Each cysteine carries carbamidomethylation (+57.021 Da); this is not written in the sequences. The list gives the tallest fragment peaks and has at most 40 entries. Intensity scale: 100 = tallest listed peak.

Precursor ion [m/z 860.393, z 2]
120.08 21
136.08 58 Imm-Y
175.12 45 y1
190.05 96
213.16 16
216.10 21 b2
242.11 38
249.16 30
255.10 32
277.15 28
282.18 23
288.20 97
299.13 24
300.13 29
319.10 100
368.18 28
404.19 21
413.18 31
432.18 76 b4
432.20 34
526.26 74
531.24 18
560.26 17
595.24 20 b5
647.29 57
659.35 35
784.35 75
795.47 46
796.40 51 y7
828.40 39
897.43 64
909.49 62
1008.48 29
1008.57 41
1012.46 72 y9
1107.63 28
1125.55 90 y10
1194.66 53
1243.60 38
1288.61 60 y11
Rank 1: NTDTYITDKGDGTYR [fairly confident]
Modifications: none
Calculated mass: 1718.7748 Da
Bond coverage: 6 of 14
Protein: Calponin-homology (CH) domain-containing protein (LOC127353275, A0A8C4I7K5)
Position in protein: 1335-1349
Observed mass: 1718.771 Da
Peptide ends: one end was not made by the enzyme
Order not fixed by the main ion series: N1-T2, D3-T4, T7-D8, K9-Y14

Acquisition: Sample source (organism): Dicentrarchus labrax. Sample details: material: liver; time: 85 days of feeding. Digestion was done with trypsin. Data were collected on Q Exactive.